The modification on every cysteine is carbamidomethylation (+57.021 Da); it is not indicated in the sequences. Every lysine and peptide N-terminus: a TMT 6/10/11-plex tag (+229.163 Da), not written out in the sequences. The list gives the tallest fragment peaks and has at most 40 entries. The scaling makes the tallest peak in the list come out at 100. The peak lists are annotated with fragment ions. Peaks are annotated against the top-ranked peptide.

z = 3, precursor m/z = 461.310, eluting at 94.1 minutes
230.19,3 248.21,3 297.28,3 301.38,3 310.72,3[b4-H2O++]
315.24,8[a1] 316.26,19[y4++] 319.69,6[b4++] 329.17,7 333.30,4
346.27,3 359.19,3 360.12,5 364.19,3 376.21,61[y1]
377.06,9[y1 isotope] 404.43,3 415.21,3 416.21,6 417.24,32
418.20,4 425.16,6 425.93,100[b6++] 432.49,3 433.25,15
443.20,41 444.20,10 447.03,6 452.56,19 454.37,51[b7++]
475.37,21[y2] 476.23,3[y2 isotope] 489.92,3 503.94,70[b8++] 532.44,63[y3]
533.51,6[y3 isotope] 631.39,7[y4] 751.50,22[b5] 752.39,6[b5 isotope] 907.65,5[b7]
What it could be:
* IPTPIVGVK - 0.99
Calculated monoisotopic mass: 1380.9110 Da; Intensity explained: 71%; Cleavages seen: 5 of 8; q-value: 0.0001; Protein match: Poly(A) polymerase alpha (PAPOLA, P51003); Residues: 642-650; Species: Homo sapiens; Order taken from the database: I1-P4

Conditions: This sample is of Homo sapiens origin. Conditions of this sample: fraction: 5. Digested with trypsin. Tandem mass spectra were obtained on Orbitrap Fusion Lumos by means of CID fragmentation. Low-resolution MS/MS; allow 0.5 m/z on fragment masses.